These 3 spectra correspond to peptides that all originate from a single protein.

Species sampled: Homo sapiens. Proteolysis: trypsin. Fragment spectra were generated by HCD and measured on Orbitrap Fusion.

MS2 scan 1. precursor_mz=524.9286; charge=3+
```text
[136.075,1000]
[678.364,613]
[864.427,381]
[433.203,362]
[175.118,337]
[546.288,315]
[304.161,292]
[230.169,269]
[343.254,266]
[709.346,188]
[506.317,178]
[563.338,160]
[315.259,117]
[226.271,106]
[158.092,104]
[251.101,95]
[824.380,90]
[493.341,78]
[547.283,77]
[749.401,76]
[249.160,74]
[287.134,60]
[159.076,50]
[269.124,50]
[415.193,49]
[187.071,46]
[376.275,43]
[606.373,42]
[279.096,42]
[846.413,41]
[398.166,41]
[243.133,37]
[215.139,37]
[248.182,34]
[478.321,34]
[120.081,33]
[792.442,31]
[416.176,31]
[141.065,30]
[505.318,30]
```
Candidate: (+229.16)-LYGDADYLEER
Assignment confidence: high
Peak labels:
imm Y 136.075
b4 678.364
b6 864.427
y3 433.203
y1 175.118
y4 546.288
y2 304.161
whole tag 230.169
b1 343.254
y5 709.346
b2 506.317
b3 563.338
a1 315.259
y1-NH3 158.092
int(DY-CO) 251.101
y6 824.380
b5 749.401
y2-NH3 287.134
int(DA-CO) 159.076
y3-H2O 415.193
int(DA) 187.071
int(DY) 279.096
b6-H2O 846.413
int(LE) 243.133
int(LE-CO) 215.139
a2 478.321
y3-NH3 416.176

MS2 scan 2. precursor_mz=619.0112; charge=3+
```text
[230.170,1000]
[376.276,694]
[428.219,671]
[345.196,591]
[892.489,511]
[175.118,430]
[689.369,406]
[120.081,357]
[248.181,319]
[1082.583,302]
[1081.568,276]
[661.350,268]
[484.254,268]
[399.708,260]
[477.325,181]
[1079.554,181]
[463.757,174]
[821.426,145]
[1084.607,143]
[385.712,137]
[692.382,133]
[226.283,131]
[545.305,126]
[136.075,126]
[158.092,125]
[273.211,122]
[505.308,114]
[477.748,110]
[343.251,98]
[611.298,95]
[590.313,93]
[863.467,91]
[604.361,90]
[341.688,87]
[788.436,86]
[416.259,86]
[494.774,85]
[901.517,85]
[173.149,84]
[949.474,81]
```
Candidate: (+229.16)-LC(+57.02)SAHGVLVPGGFGVR
Assignment confidence: high
Peak labels:
whole tag 230.170
b6 2+ 428.219
y1 175.118
y7 689.369
imm F 120.081
b4 661.350
b5 2+ 399.708
y1-NH3 158.092
b7 2+ 477.748
b1 343.251
b3 590.313
y8 788.436
y9 901.517

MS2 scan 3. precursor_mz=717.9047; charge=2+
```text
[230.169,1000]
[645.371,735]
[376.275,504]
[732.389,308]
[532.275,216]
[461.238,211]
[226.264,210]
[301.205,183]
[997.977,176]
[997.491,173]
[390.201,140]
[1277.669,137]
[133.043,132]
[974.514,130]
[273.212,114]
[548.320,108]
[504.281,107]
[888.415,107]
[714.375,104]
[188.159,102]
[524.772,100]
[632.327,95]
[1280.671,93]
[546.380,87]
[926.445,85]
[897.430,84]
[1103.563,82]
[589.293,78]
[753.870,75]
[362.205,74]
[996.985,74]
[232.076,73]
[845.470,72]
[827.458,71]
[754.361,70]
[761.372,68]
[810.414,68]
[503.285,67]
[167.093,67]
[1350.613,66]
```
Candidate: (+229.16)-C(+57.02)LEEQGLK(+229.16)
Assignment confidence: high
Peak labels:
whole tag 230.169
y1 376.275
b1 390.201
imm C(cam) 133.043
b3 632.327
y3 546.380
a1 362.205
b4 761.372
b2 503.285

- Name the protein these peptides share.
  CTP synthase 1 (CTPS1, P17812).

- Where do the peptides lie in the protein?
  LCSAHGVLVPGGFGVR (361-376), LYGDADYLEER (467-477), CLEEQGLK (491-498).

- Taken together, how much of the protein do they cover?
  6% (35 of 591 residues).